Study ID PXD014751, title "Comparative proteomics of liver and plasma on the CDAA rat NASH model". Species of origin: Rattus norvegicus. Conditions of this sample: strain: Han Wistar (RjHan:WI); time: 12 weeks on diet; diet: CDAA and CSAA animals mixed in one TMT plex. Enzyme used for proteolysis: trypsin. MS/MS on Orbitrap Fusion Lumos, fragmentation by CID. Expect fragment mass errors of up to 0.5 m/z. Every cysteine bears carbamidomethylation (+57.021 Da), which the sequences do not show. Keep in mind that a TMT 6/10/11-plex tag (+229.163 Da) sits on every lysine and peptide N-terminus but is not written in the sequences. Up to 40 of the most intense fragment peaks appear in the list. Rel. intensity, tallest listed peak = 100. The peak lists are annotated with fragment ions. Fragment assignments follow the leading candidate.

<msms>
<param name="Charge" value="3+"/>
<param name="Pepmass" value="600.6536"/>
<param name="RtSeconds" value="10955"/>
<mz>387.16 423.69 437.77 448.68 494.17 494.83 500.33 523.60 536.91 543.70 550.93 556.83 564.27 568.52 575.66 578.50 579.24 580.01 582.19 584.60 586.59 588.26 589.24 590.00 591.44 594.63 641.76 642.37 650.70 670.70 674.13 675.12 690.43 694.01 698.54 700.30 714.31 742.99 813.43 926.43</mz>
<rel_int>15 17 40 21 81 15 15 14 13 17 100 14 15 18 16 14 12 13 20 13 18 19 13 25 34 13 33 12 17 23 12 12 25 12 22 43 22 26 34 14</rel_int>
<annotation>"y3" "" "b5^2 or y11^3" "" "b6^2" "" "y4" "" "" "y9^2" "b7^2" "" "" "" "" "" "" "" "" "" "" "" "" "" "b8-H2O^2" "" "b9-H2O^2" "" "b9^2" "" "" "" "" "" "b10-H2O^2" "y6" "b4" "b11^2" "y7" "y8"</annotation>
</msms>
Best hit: FLSHCLLVTLACH
Reliability: 0.99
Error: -2.0 ppm; Share of listed intensity explained: 56%; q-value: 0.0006